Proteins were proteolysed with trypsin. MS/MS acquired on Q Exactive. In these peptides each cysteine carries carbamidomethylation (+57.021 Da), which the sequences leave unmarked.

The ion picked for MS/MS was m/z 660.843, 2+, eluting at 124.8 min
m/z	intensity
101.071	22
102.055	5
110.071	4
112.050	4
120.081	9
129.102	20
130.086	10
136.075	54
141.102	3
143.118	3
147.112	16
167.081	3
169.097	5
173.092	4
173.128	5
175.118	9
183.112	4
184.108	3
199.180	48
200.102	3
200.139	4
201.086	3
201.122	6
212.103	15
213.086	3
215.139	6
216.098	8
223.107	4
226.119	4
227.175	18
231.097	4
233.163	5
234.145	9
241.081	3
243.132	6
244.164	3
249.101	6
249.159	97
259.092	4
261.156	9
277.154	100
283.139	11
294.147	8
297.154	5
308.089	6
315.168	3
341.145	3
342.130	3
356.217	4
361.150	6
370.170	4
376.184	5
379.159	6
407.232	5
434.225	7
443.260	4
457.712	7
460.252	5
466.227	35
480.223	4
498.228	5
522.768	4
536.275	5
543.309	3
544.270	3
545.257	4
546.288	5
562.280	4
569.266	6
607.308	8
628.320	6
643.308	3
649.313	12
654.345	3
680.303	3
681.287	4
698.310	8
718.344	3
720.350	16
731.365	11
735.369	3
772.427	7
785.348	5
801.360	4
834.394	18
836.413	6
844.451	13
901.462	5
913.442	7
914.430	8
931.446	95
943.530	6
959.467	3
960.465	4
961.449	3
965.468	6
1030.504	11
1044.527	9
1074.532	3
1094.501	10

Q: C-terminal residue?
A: Residue: lysine (K).

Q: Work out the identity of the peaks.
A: 147.112 y(1) +K, 234.145 y(2) +S, 434.225 y(4) +AE, 562.280 y(5) +Q, 649.313 y(6) +S, 720.350 y(7) +A, 834.394 y(8) +N, 931.446 y(9) +P, 466.227 y(9)++, 1044.527 y(10) +I, 522.768 y(10)++, 277.154 b(2) +YL, 129.102 y(1)-H2O, 130.086 y(1)-NH3, 544.270 y(5)-H2O, 545.257 y(5)-NH3, 913.442 y(9)-H2O, 457.712 y(9)-NH3++, 249.159 a(2), 173.092 int AE-CO, 184.108 int PN-CO, 199.180 int LI-CO, 200.102 int QA, 201.086 int AE, 212.103 int PN, 216.098 int SQ, 227.175 int LI, 283.139 int PNA, 370.170 int PNAS, 498.228 int PNASQ, 569.266 int PNASQA, 101.071 imm. Q, 102.055 imm. E, 136.075 imm. Y

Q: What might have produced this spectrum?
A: YLIPNASQAESK
Certainty: firm

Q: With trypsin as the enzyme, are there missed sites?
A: No.

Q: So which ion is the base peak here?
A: The peak at m/z 277.154 is assigned to b(2), which represents the first 2 residues (YL), charge 1+.